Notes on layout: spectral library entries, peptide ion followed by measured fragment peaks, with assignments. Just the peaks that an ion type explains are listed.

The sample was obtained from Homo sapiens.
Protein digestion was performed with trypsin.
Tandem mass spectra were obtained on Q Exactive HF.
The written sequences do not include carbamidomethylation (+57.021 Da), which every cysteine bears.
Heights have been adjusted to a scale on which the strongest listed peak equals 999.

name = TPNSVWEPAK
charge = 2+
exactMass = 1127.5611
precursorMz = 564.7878
mass/charge INTENSITY   Annotation
84.05       84          Imm-E-H2O
84.08       346         Imm-K-NH3
87.06       131         Imm-N
102.06      113         Imm-E
129.10      999         y1-H2O
130.09      453         y1-NH3
147.11      918         y1
171.11      275         a2
199.11      308         b2
200.14      77          y2-H2O
315.20      746         y3
630.33      496         y5
729.39      109         y6
816.43      302         y7
930.47      293         y8
END
Conf.: 0.99